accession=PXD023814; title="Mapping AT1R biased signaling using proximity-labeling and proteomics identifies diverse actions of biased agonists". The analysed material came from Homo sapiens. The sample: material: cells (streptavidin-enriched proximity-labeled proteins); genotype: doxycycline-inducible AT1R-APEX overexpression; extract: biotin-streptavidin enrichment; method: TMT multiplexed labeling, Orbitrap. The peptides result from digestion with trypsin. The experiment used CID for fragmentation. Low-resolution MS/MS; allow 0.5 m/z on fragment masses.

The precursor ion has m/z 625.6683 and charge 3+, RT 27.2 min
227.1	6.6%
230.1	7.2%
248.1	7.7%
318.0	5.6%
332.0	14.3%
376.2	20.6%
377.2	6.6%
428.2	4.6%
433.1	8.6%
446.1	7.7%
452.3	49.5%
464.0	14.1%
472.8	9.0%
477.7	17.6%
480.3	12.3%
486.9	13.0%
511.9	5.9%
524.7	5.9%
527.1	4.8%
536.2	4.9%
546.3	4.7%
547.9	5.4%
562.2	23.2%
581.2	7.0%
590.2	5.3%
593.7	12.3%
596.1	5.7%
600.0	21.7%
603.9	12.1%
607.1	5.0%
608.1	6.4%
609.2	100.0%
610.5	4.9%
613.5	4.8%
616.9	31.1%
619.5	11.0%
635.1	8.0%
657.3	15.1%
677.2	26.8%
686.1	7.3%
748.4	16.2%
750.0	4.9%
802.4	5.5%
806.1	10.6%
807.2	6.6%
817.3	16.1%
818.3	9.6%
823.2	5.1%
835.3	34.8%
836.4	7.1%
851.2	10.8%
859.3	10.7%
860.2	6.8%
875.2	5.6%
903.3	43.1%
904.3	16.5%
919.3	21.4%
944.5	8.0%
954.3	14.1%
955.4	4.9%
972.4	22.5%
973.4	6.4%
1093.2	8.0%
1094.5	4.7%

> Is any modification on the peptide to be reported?
Yes, as follows: a TMT 6/10/11-plex tag on the N-terminus and a TMT 6/10/11-plex tag on K12.

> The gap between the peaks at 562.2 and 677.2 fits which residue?
A residue mass of 115.0, that of aspartate (D), matches the observed gap of 115.0.

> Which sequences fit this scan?
(+229.16)-EYILSHPEDGEK(+229.16), 99%

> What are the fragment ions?
452.3: y6++; 903.3: y6; 835.3: b5; 677.2: y4; 562.2: y3; 972.4: b6; 600.0: b8++; 376.2: y1; 477.7: b6-H2O++; 904.3: y6 isotope; 748.4: b4; 817.3: b5-H2O; 657.3: b9++; 486.9: b6++; 619.5: parent-H2O+++; 818.3: b5-H2O isotope; 635.1: b3; 836.4: b5 isotope; 377.2: y1 isotope; 973.4: b6 isotope

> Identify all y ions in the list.
y1, y3, y4 and y6.

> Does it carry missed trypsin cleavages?
Zero.